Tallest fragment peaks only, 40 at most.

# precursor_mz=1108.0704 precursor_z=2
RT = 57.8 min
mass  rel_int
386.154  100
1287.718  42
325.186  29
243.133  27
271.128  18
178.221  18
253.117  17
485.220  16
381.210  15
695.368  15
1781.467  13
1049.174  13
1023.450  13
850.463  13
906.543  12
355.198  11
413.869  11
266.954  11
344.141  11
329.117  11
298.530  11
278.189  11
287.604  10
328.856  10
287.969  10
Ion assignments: 381.210 -> y3 | 850.463 -> y8 | 1287.718 -> y12 | 271.128 -> b2 | 386.154 -> b3 | 485.220 -> b4 | 253.117 -> b2-H2O | 243.133 -> a2 | 325.186 -> internal-IPN
Best match: [+42.0106]-DLDVSDQIPNLIEAGIVSFK, probability 40%; another sequence or form, probability 60%
Neutral mass: 2214.126 Da

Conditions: This sample is of Flavobacterium johnsoniae UW101 origin. Sample conditions: strain: UW101; material: soluble fraction; extract: SDS-PAGE gel bands, trypsin digest. Peptides were produced with trypsin as the protease. The instrument was Orbitrap Fusion Lumos.